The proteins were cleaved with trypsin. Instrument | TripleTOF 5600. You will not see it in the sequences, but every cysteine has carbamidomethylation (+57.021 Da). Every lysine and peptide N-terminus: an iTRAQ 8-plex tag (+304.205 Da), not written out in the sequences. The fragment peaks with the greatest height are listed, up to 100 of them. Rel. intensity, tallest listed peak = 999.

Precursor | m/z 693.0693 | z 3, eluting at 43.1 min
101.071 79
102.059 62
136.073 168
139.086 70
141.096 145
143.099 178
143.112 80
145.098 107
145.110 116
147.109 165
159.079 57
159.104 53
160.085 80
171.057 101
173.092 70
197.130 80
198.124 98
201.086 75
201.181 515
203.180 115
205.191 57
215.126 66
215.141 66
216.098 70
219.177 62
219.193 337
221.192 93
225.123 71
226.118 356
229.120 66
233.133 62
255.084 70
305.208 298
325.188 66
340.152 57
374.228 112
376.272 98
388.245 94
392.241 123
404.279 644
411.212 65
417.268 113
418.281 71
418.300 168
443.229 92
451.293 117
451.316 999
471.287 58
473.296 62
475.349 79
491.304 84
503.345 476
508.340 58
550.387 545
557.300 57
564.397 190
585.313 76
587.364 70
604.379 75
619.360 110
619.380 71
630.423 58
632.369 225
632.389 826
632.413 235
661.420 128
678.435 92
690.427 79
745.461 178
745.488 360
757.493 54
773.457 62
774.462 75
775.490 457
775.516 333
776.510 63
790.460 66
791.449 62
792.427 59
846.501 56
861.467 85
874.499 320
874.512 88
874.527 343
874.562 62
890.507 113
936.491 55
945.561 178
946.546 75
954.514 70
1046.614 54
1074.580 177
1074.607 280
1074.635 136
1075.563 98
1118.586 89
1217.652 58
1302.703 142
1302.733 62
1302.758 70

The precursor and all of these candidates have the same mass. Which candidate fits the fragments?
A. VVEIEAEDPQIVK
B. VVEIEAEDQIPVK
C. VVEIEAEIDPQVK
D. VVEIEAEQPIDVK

It's C: VVEIEAEIDPQVK. Matched ions (b and y): 9 for A, 9 for B, 14 for C and 9 for D.

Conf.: 99%
Marked peaks:
| m/z | ion |
|---|---|
| 451.32 | y1 |
| 550.39 | y2 |
| 678.44 | y3 |
| 775.49 | y4 |
| 388.25 | y4^2+ |
| 890.51 | y5 |
| 404.28 | b1 |
| 503.35 | b2 |
| 632.39 | b3 |
| 745.49 | b4 |
| 874.51 | b5 |
| 945.56 | b6 |
| 1074.61 | b7 |
| 1302.70 | b9 |
| 661.42 | y3-17 |
| 475.35 | a2 |
| 325.19 | PQV internal |
| 101.07 | immonium Q |